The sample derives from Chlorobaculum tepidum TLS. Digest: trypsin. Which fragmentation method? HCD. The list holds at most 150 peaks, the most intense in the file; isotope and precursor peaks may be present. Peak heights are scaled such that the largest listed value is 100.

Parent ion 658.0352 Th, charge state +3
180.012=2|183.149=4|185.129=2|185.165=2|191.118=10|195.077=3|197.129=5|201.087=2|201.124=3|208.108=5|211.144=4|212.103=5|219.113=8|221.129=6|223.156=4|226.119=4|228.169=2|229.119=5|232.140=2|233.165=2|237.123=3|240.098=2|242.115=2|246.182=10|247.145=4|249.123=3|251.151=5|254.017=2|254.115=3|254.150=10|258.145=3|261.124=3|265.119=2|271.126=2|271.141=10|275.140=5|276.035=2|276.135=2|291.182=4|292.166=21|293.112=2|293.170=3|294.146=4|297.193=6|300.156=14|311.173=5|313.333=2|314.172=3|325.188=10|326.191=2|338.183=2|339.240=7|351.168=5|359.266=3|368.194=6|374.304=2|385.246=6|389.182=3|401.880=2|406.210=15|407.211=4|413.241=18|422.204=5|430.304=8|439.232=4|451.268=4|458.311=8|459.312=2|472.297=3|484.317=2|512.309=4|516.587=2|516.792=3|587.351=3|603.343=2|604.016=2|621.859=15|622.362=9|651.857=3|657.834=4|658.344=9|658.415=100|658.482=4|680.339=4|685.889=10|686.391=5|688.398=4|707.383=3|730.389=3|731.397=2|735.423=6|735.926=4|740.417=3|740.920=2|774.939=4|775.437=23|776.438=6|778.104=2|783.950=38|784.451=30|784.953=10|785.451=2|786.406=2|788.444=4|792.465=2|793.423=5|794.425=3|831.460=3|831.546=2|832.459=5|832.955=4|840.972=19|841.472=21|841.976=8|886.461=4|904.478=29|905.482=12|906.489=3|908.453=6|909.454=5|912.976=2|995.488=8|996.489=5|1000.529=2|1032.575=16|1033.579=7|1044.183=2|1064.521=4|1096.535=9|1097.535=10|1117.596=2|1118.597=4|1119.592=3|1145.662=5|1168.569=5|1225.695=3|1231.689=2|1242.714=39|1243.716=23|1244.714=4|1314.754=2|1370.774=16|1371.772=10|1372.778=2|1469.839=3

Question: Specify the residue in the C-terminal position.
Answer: Residue: arginine (R).

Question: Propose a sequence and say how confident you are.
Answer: YKNPVGAPLKESTEGIIR
Confidence: firm

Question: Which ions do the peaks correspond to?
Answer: 458.31 y4 | 587.35 y5 | 688.40 y6 | 775.44 y7 | 904.48 y8 | 1032.58 y9 | 516.79 y9++ | 1145.66 y10 | 1242.71 y11 | 621.86 y11++ | 1370.77 y13 | 685.89 y13++ | 1469.84 y14 | 735.42 y14++ | 783.95 y15++ | 840.97 y16++ | 292.17 b2 | 406.21 b3 | 730.39 b7 | 786.41 b15++ | 886.46 y8-H2O | 1225.70 y11-NH3 | 774.94 y15-H2O++ | 832.46 y16-NH3++ | 275.14 b2-NH3 | 389.18 b3-NH3 | 183.15 int. PL-CO | 197.13 int. PV | 211.14 int. PL | 212.10 int. NP | 226.12 int. GAP | 254.15 int. PVG | 258.15 int. KE | 300.16 int. EGI | 311.17 int. NPV | 325.19 int. PVGA | 339.24 int. PLK | 368.19 int. NPVG | 413.24 int. EGII | 293.17 b2 isotope | 326.19 int. PVGA isotope | 407.21 b3 isotope | 459.31 y4 isotope | 622.36 y11++ isotope | 686.39 y13++ isotope | 731.40 b7 isotope | 735.93 y14++ isotope | 776.44 y7 isotope | 784.45 y15++ isotope | 784.95 y15++ 2nd isotope | 785.45 y15++ 3rd isotope | 832.96 y16-NH3++ isotope | 841.47 y16++ isotope | 841.98 y16++ 2nd isotope | 905.48 y8 isotope | 906.49 y8 2nd isotope | 1033.58 y9 isotope | 1243.72 y11 isotope | 1244.71 y11 2nd isotope | 1371.77 y13 isotope | 1372.78 y13 2nd isotope